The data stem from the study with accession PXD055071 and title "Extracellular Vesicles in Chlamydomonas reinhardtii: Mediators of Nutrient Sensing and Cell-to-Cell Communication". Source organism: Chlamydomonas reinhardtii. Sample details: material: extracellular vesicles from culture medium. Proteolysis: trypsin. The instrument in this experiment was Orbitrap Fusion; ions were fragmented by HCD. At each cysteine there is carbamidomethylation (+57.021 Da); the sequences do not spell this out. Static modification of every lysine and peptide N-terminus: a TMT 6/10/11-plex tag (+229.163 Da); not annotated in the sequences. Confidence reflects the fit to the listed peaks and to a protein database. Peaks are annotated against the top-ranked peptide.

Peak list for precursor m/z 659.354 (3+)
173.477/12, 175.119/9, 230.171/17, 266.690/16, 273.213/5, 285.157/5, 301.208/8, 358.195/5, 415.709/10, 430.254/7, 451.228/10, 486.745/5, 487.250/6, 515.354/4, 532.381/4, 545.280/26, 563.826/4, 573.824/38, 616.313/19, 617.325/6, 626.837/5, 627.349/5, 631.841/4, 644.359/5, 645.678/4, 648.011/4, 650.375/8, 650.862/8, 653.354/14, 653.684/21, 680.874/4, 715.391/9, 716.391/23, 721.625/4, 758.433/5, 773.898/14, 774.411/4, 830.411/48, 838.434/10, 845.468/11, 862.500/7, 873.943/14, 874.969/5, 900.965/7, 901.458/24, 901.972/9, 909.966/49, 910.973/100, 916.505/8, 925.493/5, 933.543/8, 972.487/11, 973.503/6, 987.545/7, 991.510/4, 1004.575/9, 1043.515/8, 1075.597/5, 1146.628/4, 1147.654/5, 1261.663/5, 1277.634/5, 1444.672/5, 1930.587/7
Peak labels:
y1: 175.119
y2: 532.381
y2²⁺: 266.690
y5: 862.500
y6: 933.543
y7: 1004.575
y8: 1075.597
y9: 1146.628
y9²⁺: 573.824
y10: 1261.663
y11²⁺: 680.874
y12²⁺: 716.391
y13²⁺: 773.898
y14²⁺: 838.434
b1: 301.208
b2: 430.254
b3: 545.280
b4: 616.313
b5: 715.391
b6: 830.411
b7: 901.458
b8: 972.487
b9: 1043.515
b13: 1444.672
y2-NH3: 515.354
y4-NH3: 758.433
y5-NH3: 845.468
y6-NH3: 916.505
y7-NH3: 987.545
a1: 273.213
parent-H2O³⁺: 653.354
parent-NH3³⁺: 653.684
internal AAAA: 285.157
cleaved tag: 230.171
Best candidate: AEDAVDAAAASNEKR 0.99
Elemental formula: C76[13C]8H140N22[15N]2O30
Bonds covered: 12 of 14
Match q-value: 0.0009
Protein: Fungal lipase-type domain-containing protein (CHLRE_09g390615v5, A0A2K3DE56)
Position in protein: 405-419
Taxon: Chlamydomonas reinhardtii
Neutral mass: 1975.040 Da